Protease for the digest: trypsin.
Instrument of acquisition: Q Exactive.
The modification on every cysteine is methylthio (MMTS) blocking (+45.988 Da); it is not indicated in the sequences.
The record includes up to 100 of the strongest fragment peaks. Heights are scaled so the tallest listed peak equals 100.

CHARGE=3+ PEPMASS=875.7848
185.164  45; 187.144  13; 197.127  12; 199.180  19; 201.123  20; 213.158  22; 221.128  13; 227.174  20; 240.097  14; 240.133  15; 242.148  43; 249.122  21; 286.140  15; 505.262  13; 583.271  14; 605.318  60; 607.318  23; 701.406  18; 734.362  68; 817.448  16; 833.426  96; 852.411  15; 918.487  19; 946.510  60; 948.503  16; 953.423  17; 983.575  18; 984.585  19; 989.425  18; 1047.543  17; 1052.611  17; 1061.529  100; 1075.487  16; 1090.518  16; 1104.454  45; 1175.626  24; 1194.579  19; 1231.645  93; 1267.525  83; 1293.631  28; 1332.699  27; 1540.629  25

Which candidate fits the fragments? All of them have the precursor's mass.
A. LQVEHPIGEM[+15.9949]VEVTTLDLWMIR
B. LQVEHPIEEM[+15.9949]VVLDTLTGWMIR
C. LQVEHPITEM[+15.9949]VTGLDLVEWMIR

C fits best.

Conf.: 0.99
Matched peaks:
y8 1061.529
y6 833.426
y10 1231.645
y5 734.362
y4 605.318
y7 946.510
int. LV-CO 185.164
b2 242.148
b11 1293.631
y11 1332.699
b5 607.318
int. LV 213.158
int. VT 201.123
b10 1194.579
b8 918.487
b9 1047.543
b7 817.448
int. GLD 286.140